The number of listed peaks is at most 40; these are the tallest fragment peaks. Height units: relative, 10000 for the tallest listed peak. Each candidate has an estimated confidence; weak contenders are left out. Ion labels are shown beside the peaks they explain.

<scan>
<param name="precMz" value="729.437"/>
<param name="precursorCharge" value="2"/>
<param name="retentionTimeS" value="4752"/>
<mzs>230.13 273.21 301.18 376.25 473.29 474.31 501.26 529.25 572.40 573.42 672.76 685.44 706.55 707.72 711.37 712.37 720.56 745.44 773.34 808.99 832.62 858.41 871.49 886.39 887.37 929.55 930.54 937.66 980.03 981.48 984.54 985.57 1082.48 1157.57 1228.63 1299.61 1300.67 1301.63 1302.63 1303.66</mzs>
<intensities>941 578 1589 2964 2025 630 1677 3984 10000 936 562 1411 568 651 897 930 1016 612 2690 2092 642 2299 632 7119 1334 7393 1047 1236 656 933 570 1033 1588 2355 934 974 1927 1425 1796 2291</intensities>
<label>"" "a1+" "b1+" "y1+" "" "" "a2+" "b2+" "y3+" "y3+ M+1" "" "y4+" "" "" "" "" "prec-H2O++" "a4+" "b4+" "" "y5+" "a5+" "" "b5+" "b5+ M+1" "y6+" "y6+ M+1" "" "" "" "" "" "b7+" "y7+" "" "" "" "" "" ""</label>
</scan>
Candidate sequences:
1) [TMT6plex]-AC[Nethylmaleimide]PFLPVK[TMT6plex] (confidence 99%)
PTMs: a TMT 6/10/11-plex tag on the N-terminus, N-ethylmaleimide on C2 and a TMT 6/10/11-plex tag on K8 | Intensity explained: 68% | Cleavages seen: 6 of 7 | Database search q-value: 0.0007 | Source protein: Intermembrane lipid transfer protein VPS13A (Vps13a, Q5H8C4) | Position in protein: 1600-1607 | Measured neutral mass: 1456.859 Da | Residues whose order the peaks leave open: P6-V7

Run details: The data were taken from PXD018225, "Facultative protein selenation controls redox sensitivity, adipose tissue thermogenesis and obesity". In terms of species, the sample is from Mus musculus. Peptides were produced with trypsin as the protease. For these measurements the instrument was LTQ Orbitrap Velos and fragmentation was done by CID. The fragment scans are low resolution (about ±0.5 m/z).